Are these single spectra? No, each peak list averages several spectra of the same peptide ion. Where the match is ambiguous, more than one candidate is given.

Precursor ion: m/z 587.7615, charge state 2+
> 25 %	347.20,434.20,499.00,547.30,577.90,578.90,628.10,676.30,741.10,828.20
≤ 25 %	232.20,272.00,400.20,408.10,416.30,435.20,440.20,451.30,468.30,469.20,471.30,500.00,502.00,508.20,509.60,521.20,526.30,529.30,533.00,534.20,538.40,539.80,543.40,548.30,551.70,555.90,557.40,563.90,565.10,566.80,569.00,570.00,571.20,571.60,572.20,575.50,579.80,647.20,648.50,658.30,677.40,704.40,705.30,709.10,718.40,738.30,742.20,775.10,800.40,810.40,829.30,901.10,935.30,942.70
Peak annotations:
232.20 → y2
347.20 → y3
434.20 → y4
547.30 → y5
676.30 → y6
775.10 → y7
935.30 → y8
400.20 → b3
499.00 → b4
628.10 → b5
741.10 → b6
828.20 → b7
529.30 → y5-H2O
658.30 → y6-H2O
810.40 → b7-H2O
471.30 → a4
800.40 → a7
435.20 → y4 isotope
500.00 → b4 isotope
548.30 → y5 isotope
677.40 → y6 isotope
742.20 → b6 isotope
829.30 → b7 isotope
Peptide call: Q[-17.0265]QC[+57.0215]VELSDGR
Reliability: secure
Chemical formula: C46H75N15O19S
Calculated monoisotopic mass: 1173.5084 Da
Order not fixed by the main ion series: Q1-Q2, G9-R10

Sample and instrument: Sample organism: Rattus norvegicus. Fragmentation used: CID. MS2 resolution: low (0.5 m/z tolerance).